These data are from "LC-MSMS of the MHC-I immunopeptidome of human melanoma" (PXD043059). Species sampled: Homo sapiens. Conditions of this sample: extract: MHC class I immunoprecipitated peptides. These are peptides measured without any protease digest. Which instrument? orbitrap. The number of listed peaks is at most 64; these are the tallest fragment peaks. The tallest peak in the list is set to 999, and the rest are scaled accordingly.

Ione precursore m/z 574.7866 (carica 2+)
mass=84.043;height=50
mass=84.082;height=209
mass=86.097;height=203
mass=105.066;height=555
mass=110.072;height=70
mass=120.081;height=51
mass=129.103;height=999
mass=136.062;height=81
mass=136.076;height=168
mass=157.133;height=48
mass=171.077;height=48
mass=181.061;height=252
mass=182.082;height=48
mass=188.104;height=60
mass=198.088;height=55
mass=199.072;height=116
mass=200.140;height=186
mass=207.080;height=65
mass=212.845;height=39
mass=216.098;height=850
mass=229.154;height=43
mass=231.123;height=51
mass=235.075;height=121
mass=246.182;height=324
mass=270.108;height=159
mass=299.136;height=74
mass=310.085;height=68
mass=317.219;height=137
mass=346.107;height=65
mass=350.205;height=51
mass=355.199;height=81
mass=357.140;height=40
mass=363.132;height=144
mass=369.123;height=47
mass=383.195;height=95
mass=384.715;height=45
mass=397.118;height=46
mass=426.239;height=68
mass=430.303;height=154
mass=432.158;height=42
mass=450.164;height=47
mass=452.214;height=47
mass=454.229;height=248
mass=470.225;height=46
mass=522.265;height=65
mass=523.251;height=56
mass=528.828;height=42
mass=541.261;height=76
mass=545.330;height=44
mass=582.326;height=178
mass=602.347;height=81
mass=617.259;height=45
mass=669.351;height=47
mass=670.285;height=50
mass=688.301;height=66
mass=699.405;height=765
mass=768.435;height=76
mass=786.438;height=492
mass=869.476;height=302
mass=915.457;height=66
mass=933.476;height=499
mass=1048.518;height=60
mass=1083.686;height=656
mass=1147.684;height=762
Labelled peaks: {"Imm-Q-NH3": 84.043, "Imm-K-NH3": 84.082, "Imm-L/I": 86.097, "a2": 188.104, "b2-H2O": 198.088, "b2-NH3": 199.072, "int AK": 200.140, "int M[Oxidation]S-CO": 207.080, "b2": 216.098, "y2-NH3": 229.154, "int M[Oxidation]S": 235.075, "y2": 246.182, "int PGD": 270.108, "b3-CH4SO": 299.136, "y3": 317.219, "b3-NH3": 346.107, "y7++": 350.205, "int SPGD": 357.140, "b3": 363.132, "int PGDL": 383.195, "y8-H2O++": 384.715, "y4": 430.303, "b4-H2O": 432.158, "b4": 450.164, "int PGDLA": 454.229, "y10-H2O++": 522.265, "y5": 545.330, "int PGDLAK": 582.326, "y6": 602.347, "y7": 699.405, "y8-H2O": 768.435, "y8": 786.438, "y9-CH4SO": 869.476, "y9-H2O": 915.457, "y9": 933.476}
Matches:
* SQM[Oxidation]SPGDLAKV, 99%
PTMs: oxidation on M3; Elemental formula: C47H81N13O18S; Calculated monoisotopic mass: 1147.5543 Da; Matched intensity: 57%; Bonds covered: 8 of 10; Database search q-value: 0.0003; Organism: Homo sapiens